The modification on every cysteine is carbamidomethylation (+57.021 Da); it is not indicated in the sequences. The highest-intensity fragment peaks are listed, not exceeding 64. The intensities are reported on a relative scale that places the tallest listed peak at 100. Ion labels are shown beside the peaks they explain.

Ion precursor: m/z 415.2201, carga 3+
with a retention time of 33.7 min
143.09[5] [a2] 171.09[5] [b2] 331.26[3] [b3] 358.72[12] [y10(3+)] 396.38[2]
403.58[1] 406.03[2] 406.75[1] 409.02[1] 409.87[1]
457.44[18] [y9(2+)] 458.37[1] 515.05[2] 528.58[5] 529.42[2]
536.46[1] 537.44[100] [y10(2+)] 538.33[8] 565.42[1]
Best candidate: GLCGSIHSSVVK
P(correct): 90%
Molecular formula: C52H90N16O17S | Calculated monoisotopic mass: 1242.6391 Da | Precursor error: -0.5 ppm | Intensity explained: 83% | Cleavages seen: 2 of 11 | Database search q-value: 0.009 | Observed mass: 1242.638 Da | Order not shown by the fragments: G1-L2, G4-K12

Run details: The sample derives from Magallana gigas. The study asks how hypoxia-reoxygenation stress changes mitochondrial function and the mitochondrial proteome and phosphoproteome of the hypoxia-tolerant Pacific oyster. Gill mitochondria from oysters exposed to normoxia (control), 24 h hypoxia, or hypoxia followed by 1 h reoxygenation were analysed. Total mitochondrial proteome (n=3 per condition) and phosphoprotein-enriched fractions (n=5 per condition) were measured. Sample details: material: gill mitochondria; extract: phosphoprotein-enriched mitochondrial proteins. The peptides come from proteins digested with trypsin. Fragmented using CID. Expect fragment mass errors of up to 0.5 m/z.